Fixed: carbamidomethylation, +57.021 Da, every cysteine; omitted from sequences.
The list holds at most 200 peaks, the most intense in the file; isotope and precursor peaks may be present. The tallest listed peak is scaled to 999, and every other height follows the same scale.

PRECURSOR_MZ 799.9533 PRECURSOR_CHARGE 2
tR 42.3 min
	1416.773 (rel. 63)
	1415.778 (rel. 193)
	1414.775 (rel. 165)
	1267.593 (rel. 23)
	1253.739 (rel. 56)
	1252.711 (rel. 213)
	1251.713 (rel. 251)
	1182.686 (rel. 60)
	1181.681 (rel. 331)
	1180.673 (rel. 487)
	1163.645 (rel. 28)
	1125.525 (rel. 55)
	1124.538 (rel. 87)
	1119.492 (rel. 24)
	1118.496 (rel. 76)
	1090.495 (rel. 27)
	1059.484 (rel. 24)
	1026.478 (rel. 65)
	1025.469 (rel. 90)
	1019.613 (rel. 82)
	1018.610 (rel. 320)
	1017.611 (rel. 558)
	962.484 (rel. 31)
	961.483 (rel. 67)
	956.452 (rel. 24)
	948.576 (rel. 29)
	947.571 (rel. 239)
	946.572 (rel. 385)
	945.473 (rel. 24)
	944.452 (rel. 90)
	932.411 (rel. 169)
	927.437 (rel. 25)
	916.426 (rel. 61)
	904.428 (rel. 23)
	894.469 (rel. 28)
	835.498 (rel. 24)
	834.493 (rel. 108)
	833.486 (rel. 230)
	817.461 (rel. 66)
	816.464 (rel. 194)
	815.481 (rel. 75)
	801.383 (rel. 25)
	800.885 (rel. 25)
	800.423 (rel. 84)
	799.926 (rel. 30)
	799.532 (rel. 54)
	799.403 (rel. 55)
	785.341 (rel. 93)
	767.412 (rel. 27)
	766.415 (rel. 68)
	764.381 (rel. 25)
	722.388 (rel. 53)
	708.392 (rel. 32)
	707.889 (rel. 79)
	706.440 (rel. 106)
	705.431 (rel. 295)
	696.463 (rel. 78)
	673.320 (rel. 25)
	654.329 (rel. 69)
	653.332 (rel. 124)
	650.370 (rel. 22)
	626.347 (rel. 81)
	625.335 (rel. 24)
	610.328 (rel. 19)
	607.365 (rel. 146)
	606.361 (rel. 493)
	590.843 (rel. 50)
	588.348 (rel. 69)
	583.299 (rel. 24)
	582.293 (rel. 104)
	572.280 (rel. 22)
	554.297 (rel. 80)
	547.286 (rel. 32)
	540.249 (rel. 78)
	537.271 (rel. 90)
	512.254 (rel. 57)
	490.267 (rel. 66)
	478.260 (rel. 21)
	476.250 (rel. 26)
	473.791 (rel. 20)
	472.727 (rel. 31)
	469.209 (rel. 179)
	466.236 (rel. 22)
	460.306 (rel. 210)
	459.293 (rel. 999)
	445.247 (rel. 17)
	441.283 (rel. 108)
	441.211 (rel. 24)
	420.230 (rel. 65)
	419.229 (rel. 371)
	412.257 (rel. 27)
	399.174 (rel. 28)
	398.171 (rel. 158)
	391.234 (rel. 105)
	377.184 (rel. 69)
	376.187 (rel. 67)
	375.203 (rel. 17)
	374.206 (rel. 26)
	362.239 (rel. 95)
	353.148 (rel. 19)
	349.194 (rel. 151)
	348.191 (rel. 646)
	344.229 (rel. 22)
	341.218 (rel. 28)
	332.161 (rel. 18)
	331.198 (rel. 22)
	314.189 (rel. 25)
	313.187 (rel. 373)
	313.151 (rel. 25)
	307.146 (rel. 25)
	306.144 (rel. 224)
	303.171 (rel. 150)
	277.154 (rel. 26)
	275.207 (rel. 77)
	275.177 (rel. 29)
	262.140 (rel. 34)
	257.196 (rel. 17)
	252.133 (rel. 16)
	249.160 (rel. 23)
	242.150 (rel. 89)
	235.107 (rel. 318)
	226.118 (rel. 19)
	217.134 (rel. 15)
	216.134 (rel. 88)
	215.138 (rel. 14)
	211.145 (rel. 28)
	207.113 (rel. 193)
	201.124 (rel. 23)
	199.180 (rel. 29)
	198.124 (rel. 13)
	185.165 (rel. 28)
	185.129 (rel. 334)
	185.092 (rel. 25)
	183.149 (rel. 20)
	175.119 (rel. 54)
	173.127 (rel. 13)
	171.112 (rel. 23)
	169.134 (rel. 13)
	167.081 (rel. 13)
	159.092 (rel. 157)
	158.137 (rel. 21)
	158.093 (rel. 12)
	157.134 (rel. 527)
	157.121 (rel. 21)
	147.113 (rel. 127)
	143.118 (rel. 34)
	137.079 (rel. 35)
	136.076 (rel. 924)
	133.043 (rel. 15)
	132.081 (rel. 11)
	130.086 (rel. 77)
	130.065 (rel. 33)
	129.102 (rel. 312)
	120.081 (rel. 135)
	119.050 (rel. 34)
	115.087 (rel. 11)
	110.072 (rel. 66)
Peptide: AIYAYALQVFPSKK, almost certain, 99%
Modifications: none
Chemical formula: C78H119N17O19
Calculated monoisotopic mass: 1597.8868 Da
Intensity explained: 78%
Backbone bonds with an ion: 12 of 13
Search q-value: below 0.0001
Protein match: Pre-mRNA-processing factor 6 (PRPF6, O94906)
Matched peaks:
ion	m/z
imm. F	120.081
y1-H2O	129.102
y1-NH3	130.086
imm. Y	136.076
imm. Y M+1	137.079
y1	147.113
a2	157.134
a2 M+1	158.137
internal-PS-H2O	167.081
internal-PS	185.092
b2	185.129
internal-SK-H2O	198.124
internal-YA-CO	207.113
internal-SK	216.134
internal-YA	235.107
internal-LQ	242.150
internal-IY-CO	249.160
y2-H2O	257.196
y2	275.207
internal-IY	277.154
internal-AYA	306.144
internal-AYA M+1	307.146
internal-ALQ	313.187
internal-ALQ M+1	314.189
internal-FPS	332.161
internal-LQV	341.218
y3-H2O	344.229
b3	348.191
b3 M+1	349.194
y3	362.239
internal-QVF	375.203
a4	391.234
internal-YAY	398.171
internal-YAY M+1	399.174
internal-ALQV	412.257
b4	419.229
b4 M+1	420.230
y4-H2O	441.283
y4	459.293
internal-YAYA	469.209
y8²⁺	473.791
internal-YALQ	476.250
a5	554.297
b5	582.293
b5 M+1	583.299
y5-H2O	588.348
y10²⁺	590.843
y5	606.361
y5 M+1	607.365
a6	625.335
b6	653.332
y6	705.431
y6 M+1	706.440
y12²⁺	707.889
y12²⁺ M+1	708.392
b7	766.415
b7 M+1	767.412
y7-H2O	815.481
y7-NH3	816.464
y7-NH3 M+1	817.461
y7	833.486
y7 M+1	834.493
y7 M+2	835.498
b8	894.469
y8	946.572
y8 M+1	947.571
y8 M+2	948.576
y9	1017.611
y9 M+1	1018.610
y9 M+2	1019.613
y10-NH3	1163.645
y10	1180.673
y10 M+1	1181.681
y10 M+2	1182.686
y11	1251.713
y11 M+1	1252.711
y12	1414.775
y12 M+1	1415.778
y12 M+2	1416.773

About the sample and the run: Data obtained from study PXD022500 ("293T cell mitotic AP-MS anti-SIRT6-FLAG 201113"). The origin of the sample is Homo sapiens. Sample details: strain: HEK293T; material: cells; treatment: paclitaxel (mitotic arrest); time: mitosis; medium: DMEM with 10% fetal bovine serum; extract: anti-FLAG immunoprecipitation, in-gel digest. Digestion of the proteins employed trypsin. Recorded with HCD fragmentation (instrument: Q Exactive HF).